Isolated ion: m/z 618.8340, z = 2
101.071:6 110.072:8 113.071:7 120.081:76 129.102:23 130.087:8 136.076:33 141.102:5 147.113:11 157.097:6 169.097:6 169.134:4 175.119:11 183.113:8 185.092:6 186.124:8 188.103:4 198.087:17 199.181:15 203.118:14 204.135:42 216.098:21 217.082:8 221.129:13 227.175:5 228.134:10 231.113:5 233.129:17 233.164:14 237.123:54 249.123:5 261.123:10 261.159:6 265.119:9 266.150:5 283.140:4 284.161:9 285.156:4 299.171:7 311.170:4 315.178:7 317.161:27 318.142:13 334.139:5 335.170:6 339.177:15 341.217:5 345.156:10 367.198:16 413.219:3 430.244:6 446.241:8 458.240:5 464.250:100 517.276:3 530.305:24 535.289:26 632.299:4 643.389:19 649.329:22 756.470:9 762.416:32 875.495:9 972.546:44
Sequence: TYSELIGNIAR [secure, 99%]
PTMs: none | Molecular formula: C54H89N15O18 | Precursor error: +2.0 ppm | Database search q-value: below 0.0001 | Protein: Pyrophosphate--fructose 6-phosphate 1-phosphotransferase (pfp, A0A0B7GS32) | Neutral mass: 1235.653 Da | Residues whose order the peaks leave open: T1-Y2, S3-E4, G7-A10
Peak identities:
  175.119 y1
  530.305 y5
  643.389 y6
  756.470 y7
  972.546 y9
  265.119 b2
  334.139 b3-18
  237.123 a2
  285.156 internal-IGN
  299.171 internal-NIA
  136.076 imm. Y
Further peaks fit a co-eluting peptide: GGTFLLNAPYGK (2+, m/z 619.33): y1 147.113, y2 204.135, b3 216.098, y3 367.198, y4 464.250, y5 535.289, y6 649.329, y7 762.416, y8 875.495

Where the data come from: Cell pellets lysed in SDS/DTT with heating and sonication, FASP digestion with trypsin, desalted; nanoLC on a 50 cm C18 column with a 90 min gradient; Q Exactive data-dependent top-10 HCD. Conditions of this sample: material: cell pellet. The proteins were cleaved with trypsin. The mass spectrometer was Q Exactive.